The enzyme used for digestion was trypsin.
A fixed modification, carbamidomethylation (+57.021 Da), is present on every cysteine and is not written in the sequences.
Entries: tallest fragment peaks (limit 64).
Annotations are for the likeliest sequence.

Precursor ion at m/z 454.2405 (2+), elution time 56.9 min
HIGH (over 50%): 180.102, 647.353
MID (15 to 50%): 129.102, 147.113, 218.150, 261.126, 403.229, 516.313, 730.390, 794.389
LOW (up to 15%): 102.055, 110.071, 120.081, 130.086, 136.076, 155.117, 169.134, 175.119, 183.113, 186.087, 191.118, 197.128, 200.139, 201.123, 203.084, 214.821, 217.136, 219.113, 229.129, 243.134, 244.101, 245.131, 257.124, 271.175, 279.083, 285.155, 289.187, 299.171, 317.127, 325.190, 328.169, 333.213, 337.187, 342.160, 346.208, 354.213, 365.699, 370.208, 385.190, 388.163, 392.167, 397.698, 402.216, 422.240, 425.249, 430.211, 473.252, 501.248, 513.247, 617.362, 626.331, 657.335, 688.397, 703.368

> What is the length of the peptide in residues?
9 amino acid residues.

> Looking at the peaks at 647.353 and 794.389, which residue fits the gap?
Taking the difference yields 147.036, in agreement with methionine (M) with oxidation, residue mass 147.035.

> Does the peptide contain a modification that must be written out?
Yes. On the peptide: oxidation on M2.

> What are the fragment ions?
* 147.113 = y1
* 218.150 = y2
* 289.187 = y3
* 346.208 = y4
* 403.229 = y5
* 516.313 = y6
* 647.353 = y7
* 794.389 = y8
* 397.698 = y8++
* 261.126 = b2
* 392.167 = b3
* 129.102 = y1-H2O
* 130.086 = y1-NH3
* 200.139 = y2-H2O
* 201.123 = y2-NH3
* 271.175 = y3-H2O
* 730.390 = y8-CH4SO
* 365.699 = y8-CH4SO++
* 197.128 = b2-CH4SO
* 328.169 = b3-CH4SO
* 626.331 = b7-CH4SO
* 422.240 = precursor-CH4SO++
* 186.087 = int GGA
* 257.124 = int GGAA
* 299.171 = int LGGA

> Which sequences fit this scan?
1. IM(ox)MLGGAAK (prob. 99%)

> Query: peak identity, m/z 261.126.
The ion b2 accounts for m/z 261.126: the first 2 residues (IM), charge 1+.

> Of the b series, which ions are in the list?
b2 and b3.